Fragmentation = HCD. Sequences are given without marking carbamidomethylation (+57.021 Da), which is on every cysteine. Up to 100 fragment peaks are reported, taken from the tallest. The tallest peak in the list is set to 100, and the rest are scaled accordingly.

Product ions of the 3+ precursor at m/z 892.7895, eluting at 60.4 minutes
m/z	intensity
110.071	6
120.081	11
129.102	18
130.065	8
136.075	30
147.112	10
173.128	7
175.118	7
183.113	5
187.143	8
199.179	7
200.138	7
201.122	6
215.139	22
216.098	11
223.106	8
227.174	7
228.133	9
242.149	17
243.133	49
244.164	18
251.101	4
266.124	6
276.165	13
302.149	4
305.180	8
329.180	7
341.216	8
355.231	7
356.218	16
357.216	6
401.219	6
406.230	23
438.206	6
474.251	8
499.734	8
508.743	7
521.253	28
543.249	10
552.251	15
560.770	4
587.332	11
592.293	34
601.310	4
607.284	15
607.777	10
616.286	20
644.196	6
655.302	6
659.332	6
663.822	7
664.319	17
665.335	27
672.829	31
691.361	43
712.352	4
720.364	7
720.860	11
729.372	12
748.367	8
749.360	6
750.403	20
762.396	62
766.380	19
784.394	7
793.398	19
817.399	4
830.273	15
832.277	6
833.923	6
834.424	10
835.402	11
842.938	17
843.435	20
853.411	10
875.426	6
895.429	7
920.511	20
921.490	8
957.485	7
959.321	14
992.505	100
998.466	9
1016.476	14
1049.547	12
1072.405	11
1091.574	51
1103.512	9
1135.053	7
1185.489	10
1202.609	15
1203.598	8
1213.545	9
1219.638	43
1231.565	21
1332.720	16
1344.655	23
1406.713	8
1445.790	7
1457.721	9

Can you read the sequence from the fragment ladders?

Precursor record: m/z 892.7895 | charge 3+ | neutral mass 2675.347 Da.

Start at 19.018 (water plus a proton) and follow the y series from the C-terminus:
y1 147.112: +128.094 = K
y3 305.180: +158.068 = a gap that may be A + S, or G + T (this step gives no order)
y4 406.230: +101.050 = T
y5 521.253: +115.023 = D
y6 592.293: +71.040 = A
y7 691.361: +99.068 = V
y8 762.396: +71.035 = A
y10 992.505: +230.109 = a gap that may be E + T, or M + V (this step gives no order)
y11 1091.574: +99.069 = V
y12 1219.638: +128.064 = Q
y13 1332.720: +113.082 = L/I
y14 1445.790: +113.070 = L/I
Delta (MH+ - last y): 1230.56 = a stretch of undetermined residues

Reading the b ions from the N-terminus, with a proton (1.007) as the start:
b? 438.206: +437.199 = a stretch of undetermined residues
b? 552.251: +114.045 = N
b? 665.335: +113.084 = L/I
b? 766.380: +101.045 = T
b? 853.411: +87.031 = S
b? 1016.476: +163.065 = Y
b? 1103.512: +87.036 = S
b? 1231.565: +128.053 = Q
b? 1344.655: +113.090 = L/I
b? 1457.721: +113.066 = L/I

These steps get as far as <437.199>NLTSYSQLLQV<230.109>AVADT<158.068>K, leaving the gaps open. Each L may be isoleucine.

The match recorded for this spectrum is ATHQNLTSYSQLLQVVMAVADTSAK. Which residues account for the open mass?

The gap of 437.199 is ATHQ, calculated 437.202.
The gap of 230.109 is VM, calculated 230.109.
The gap of 158.068 is SA, calculated 158.069.
Peptide mass: 2675.359 Da (calculated).

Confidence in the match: 99%
Annotated peaks:
110.071,Imm-H
129.102,y1-H2O+
136.075,Imm-Y
147.112,y1+
187.143,int LT-CO
199.179,int LL-CO
200.138,y2-H2O+
201.122,y2-NH3+
215.139,int LT
216.098,int SQ
223.106,int SY-CO
227.174,int LL
228.133,int NL
242.149,int QL
251.101,int SY
266.124,int HQ
305.180,y3+
329.180,int NLT
341.216,int LQV
355.231,int QLL
401.219,int VVMA
406.230,y4+
438.206,b4+
499.734,b9-H2O++
508.743,b9++
521.253,y5+
543.249,b10-H2O++
552.251,b5+
592.293,y6+
601.310,y12-H2O++
607.284,b11-H2O++
607.777,b11-NH3++
616.286,b11++
663.822,b12-H2O++
664.319,b12-NH3++
665.335,b6+
672.829,b12++
691.361,y7+
720.364,b13-H2O++
720.860,b13-NH3++
729.372,b13++
748.367,b7-H2O+
749.360,b7-NH3+
762.396,y8+
766.380,b7+
784.394,b14-H2O++
793.398,b14++
833.923,b15-H2O++
834.424,b15-NH3++
835.402,b8-H2O+
842.938,b15++
843.435,b15++ iso1
853.411,b8+
875.426,y9-H2O+
992.505,y10+
998.466,b9-H2O+
1016.476,b9+
1091.574,y11+
1103.512,b10+
1202.609,y12-NH3+
1213.545,b11-H2O+
1219.638,y12+
1231.565,b11+
1332.720,y13+
1344.655,b12+
1445.790,y14+
1457.721,b13+